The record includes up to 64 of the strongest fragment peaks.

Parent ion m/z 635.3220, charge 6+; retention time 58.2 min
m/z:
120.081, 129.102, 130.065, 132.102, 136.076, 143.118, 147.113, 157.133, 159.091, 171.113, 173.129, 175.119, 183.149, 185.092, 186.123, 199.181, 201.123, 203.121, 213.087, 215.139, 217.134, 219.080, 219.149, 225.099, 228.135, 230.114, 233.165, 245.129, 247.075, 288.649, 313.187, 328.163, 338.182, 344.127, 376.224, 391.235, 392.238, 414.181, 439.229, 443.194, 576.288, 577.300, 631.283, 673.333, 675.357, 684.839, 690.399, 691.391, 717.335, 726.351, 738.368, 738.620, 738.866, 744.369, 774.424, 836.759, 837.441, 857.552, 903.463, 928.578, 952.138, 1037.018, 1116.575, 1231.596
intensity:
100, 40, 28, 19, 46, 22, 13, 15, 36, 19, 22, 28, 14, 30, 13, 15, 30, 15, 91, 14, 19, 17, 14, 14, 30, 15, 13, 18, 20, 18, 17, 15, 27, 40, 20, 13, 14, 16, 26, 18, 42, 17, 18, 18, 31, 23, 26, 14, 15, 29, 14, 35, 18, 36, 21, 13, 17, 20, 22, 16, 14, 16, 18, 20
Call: ISGWTQALPDMVVSHLFGKEEIHN(+0.98)NVEVVHTYR
Probability correct: 0.85
PTMs: deamidation on N24
Theoretical neutral mass: 3805.8886 Da
Matched intensity: 59%
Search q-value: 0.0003
From protein: Protein NDRG1 (Ndrg1, Q62433)
Organism: Mus musculus
What each peak is: imm. F at 120.081 | PD internal at 213.087 | imm. Y at 136.076 | y4 at 576.288 | PDM internal at 344.127 | imm. W at 159.091 | b7 at 744.369 | y5 at 675.357 | PD-CO internal at 185.092 | b2 at 201.123 | b7-H2O at 726.351 | y1 at 175.119 | y2 at 338.182 | y3 at 439.229 | y11^2 at 684.839 | a2 at 173.129 | y7 at 903.463 | y6 at 774.424 | DM internal at 247.075 | y10 at 1231.596 | y4^2 at 288.649 | PDMV internal at 443.194 | y9 at 1116.575 | b6 at 673.333 | DM-CO internal at 219.080 | QAL internal at 313.187 | TQ internal at 230.114 | SH internal at 225.099 | GK internal at 186.123 | y21^3 at 836.759

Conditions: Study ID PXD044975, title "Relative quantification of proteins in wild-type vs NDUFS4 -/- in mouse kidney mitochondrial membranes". Sample from Mus musculus. Conditions of this sample: material: kidney mitochondrial membranes; genotype: wild type; health: healthy; time: age 4-5 weeks. Proteins were proteolysed with trypsin. Instrument used: Q Exactive HF. Fragmentation used: HCD.